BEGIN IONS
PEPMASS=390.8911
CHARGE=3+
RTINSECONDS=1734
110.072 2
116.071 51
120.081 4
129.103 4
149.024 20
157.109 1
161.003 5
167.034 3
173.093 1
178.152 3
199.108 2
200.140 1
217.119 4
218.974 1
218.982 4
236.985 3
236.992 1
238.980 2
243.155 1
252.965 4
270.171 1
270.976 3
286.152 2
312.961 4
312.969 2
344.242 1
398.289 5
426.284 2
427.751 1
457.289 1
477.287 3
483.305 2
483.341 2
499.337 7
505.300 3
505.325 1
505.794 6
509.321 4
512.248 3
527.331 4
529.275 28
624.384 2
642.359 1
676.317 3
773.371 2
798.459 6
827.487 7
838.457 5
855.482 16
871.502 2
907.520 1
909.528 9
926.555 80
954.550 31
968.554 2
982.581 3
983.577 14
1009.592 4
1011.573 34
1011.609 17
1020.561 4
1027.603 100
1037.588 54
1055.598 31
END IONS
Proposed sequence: REKDLRGVTP (confident)
Modified residues: none
Mass error: -0.2 ppm
Matched intensity: 67%
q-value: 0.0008
Assigned peaks: [(116.07, "y1"), (217.12, "y2"), (286.15, "b2"), (529.28, "b4"), (642.36, "b5"), (798.46, "b6"), (855.48, "b7"), (954.55, "b8"), (1055.60, "b9"), (199.11, "y2-H2O"), (624.38, "y6-H2O"), (512.25, "b4-NH3"), (838.46, "b7-NH3"), (1037.59, "b9-H2O"), (827.49, "a7"), (926.56, "a8"), (1027.60, "a9"), (426.28, "int. LRGV")]

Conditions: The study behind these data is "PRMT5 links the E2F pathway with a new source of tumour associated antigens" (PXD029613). The biological source of the sample is Homo sapiens. Immunopeptidomics of HLA class I peptides from HCT116 colon cancer cells treated with the PRMT5 inhibitor T1-44 or DMSO vehicle. The aim is to find retained-intron-derived peptides presented on MHC class I after PRMT5 inhibition. The sample: strain: HCT116; material: colon cancer cells. Measurement was carried out with no protease digestion. The mass spectrometer used for acquisition was Orbitrap Fusion Lumos.